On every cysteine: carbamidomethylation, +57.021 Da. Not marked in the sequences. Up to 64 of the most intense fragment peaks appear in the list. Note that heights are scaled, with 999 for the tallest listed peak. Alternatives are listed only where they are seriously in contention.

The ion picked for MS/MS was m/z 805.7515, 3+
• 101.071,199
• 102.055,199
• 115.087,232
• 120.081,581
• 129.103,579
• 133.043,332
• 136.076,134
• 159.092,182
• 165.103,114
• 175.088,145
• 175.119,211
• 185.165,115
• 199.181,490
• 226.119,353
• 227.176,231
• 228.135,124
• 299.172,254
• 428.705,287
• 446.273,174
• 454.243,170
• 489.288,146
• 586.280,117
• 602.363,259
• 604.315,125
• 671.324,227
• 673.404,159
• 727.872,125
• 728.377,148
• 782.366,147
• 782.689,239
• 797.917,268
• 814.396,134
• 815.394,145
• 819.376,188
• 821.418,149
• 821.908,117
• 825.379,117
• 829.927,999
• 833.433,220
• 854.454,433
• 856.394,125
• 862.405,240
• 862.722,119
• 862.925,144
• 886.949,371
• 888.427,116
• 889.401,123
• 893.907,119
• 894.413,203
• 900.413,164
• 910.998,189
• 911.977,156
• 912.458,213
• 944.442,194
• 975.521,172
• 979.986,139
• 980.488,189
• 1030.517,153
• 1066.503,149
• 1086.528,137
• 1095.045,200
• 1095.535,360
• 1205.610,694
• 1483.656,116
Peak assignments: 829.927 is y15 2+, 1205.610 is y11, 120.081 is F immonium, 199.181 is a2, 886.949 is y16 2+, 133.043 is C(cam) immonium, 602.363 is y6, 299.172 is internal-AGVA, 227.176 is b2, 833.433 is y8, 175.119 is y1, 1095.045 is y19 2+, 101.071 is Q immonium, 102.055 is E immonium, 980.488 is y17 2+ isotope, 159.092 is W immonium, 446.273 is y4, 454.243 is internal-PNNK, 673.404 is y7, 1030.517 is y18 2+, 821.418 is y15-NH3 2+, 728.377 is b12 2+ isotope, 862.925 is b14-H2O 2+, 979.986 is y17 2+, 1086.528 is y19-NH3 2+, 727.872 is b12 2+, 228.135 is internal-AGV
Potential peptides:
  LIETWNPNNKPFQCAGVALSR, very high, 99%
Modifications: only the fixed ones
Molecular formula: C107H167N31O31S
Precursor mass error: +6.7 ppm
Share of listed intensity explained: 50%
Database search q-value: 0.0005
Observed mass: 2414.233 Da

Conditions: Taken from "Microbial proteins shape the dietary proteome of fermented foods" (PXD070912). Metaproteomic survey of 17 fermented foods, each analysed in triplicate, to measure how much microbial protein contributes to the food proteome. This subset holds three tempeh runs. Peptides were generated by digestion with trypsin. For these measurements the instrument was Orbitrap Exploris 480 and fragmentation was done by HCD.